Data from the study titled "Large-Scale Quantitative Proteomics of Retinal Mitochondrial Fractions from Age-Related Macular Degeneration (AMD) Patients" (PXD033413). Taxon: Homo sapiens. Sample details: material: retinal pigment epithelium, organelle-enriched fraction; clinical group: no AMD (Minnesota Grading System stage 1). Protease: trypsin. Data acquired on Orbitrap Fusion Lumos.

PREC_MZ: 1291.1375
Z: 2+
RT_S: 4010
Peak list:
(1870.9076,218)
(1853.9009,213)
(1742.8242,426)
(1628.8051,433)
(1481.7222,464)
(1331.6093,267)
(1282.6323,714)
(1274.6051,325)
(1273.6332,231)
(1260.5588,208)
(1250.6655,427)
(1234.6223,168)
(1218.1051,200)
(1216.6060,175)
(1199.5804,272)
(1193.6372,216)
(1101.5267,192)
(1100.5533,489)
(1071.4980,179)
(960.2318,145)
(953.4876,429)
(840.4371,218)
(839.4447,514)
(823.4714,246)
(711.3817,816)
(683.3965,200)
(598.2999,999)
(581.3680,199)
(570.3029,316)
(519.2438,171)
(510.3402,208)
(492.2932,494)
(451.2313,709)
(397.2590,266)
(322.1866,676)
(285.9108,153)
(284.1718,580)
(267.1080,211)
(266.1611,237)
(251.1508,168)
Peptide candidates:
1. LAHEFLQNFC[+57.0215]AGNQQNQALLHK (prob. 99%)
Modifications: carbamidomethylation on C10; Monoisotopic mass: 2580.2656 Da; Mass error: -2.0 ppm; Matched intensity: 80%; Cleavages seen: 17 of 21; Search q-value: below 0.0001; Organism: Homo sapiens; Measured neutral mass: 2580.260 Da
Peak labels: 598.2999 b5; 711.3817 b6; 1282.6323 prec-NH3++; 451.2313 b4; 322.1866 b3; 284.1718 y2; 839.4447 b7; 1100.5533 b9; 1481.7222 y13; 1628.8051 y14; 953.4876 b8; 1250.6655 y11; 1742.8242 y15; 570.3029 a5; 1331.6093 b11; 397.2590 y3; 823.4714 y7; 266.1611 y2-H2O; 1870.9076 y16; 1193.6372 y10; 1853.9009 y16-NH3; 267.1080 int(HE); 1260.5588 b10; 510.3402 y4; 1218.1051 b21++; 581.3680 y5; 1234.6223 y21++; 251.1508 int(LH)